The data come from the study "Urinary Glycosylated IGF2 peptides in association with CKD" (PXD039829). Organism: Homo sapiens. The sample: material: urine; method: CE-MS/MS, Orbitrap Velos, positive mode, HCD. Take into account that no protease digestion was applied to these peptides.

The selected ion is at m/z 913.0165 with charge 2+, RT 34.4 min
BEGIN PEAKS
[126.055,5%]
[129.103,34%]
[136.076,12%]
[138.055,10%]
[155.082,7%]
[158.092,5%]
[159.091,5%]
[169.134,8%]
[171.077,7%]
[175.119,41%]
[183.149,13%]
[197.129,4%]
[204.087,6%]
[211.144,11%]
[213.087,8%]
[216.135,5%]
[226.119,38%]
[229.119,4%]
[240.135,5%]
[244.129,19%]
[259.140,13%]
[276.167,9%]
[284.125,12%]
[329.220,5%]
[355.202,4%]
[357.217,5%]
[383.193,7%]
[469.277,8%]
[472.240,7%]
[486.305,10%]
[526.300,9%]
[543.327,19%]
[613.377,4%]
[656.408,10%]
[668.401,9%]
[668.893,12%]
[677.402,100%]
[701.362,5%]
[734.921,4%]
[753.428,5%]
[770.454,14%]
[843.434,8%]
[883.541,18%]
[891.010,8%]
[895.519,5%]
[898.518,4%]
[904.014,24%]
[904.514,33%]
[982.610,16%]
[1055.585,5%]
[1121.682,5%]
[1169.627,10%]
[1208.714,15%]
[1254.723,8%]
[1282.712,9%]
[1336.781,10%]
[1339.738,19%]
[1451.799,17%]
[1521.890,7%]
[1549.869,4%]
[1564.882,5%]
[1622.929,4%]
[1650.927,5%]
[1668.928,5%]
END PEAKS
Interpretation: GSVIDQSRVLNLGPITR [99%]
Mods: none | Chemical formula: C78H137N25O25 | Theoretical neutral mass: 1824.0217 Da | Error: -1.8 ppm | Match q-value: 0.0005 | Protein: Uromodulin (UMOD, P07911) | Location: 590-606 | Organism: Homo sapiens | Observed mass: 1824.018 Da
Explained peaks: y1 at 175.119 | y2 at 276.167 | y4 at 486.305 | y5 at 543.327 | y6 at 656.408 | y7 at 770.454 | y8 at 883.541 | y9 at 982.610 | y11²⁺ at 613.377 | y12²⁺ at 677.402 | y13²⁺ at 734.921 | b3 at 244.129 | b4 at 357.217 | b5 at 472.240 | b8 at 843.434 | b10 at 1055.585 | b11 at 1169.627 | b12 at 1282.712 | b13 at 1339.738 | b15 at 1549.869 | b16 at 1650.927 | y1-NH3 at 158.092 | y2-NH3 at 259.140 | y4-NH3 at 469.277 | y5-NH3 at 526.300 | y7-NH3 at 753.428 | y10-NH3 at 1121.682 | y11-NH3 at 1208.714 | y12-NH3 at 1336.781 | y12-H2O²⁺ at 668.401 | y12-NH3²⁺ at 668.893 | y13-NH3 at 1451.799 | y14-NH3 at 1564.882 | b3-H2O at 226.119 | a3 at 216.135 | a4 at 329.220 | a12 at 1254.723 | a16 at 1622.929 | p-H2O²⁺ at 904.014 | p-NH3²⁺ at 904.514 | int. GP at 155.082 | int. PI-CO at 183.149 | int. PI at 211.144 | int. ID at 229.119